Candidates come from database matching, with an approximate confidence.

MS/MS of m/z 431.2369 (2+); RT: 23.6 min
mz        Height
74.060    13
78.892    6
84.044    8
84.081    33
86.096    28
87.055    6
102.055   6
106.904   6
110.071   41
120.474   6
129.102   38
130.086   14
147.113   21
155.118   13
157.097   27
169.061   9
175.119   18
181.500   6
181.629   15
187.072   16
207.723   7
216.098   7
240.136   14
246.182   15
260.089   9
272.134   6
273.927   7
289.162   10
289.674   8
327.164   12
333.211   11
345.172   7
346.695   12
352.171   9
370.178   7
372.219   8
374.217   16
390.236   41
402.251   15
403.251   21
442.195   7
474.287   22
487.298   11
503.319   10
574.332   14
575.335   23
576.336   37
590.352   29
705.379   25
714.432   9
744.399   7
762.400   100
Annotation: 147.113 -> y1, 246.182 -> y2, 333.211 -> y3, 390.236 -> y4, 503.319 -> y5, 590.352 -> y6, 705.379 -> y7, 762.400 -> y8, 157.097 -> b2, 130.086 -> y1-NH3, 129.102 -> a2, 260.089 -> int(GDS), 84.081 -> K-NH3 immonium, 86.096 -> L/I immonium
Best match: VGDSIGSVK 0.99
Calculated monoisotopic mass: 860.4603 Da | Mass error: -1.3 ppm | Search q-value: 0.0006 | Stretches of unproven order: none

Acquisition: The sample is from Arabidopsis thaliana. Enzyme used for proteolysis: trypsin. The peptide ions were fragmented by HCD; the mass spectrometer was Orbitrap Fusion.